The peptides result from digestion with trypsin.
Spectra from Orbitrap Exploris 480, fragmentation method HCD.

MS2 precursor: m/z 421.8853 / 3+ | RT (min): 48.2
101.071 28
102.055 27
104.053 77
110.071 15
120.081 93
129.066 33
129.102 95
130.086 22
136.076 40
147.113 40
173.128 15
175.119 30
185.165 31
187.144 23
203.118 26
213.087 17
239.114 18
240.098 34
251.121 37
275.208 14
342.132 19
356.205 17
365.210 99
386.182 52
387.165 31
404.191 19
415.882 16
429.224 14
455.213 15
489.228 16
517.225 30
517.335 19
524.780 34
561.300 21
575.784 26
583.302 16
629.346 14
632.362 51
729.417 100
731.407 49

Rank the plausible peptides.
QQFMPDELKK - very strong, 99%

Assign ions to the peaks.
101.07 a1
102.06 E immonium
104.05 M immonium
120.08 F immonium
129.10 y1-H2O
130.09 y1-NH3
147.11 y1
213.09 internal PD
239.11 b2-H2O
240.10 b2-NH3
275.21 y2
342.13 internal PDE
356.21 y6-H2O(2+)
365.21 y6(2+)
386.18 b3-H2O
387.17 b3-NH3
404.19 b3
415.88 parent-H2O(3+)
455.21 internal PDEL
517.23 b4-H2O
517.34 y4
632.36 y5
729.42 y6

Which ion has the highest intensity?
What appears at m/z 729.417 is y6, namely the last 6 residues (PDELKK), charge 1+.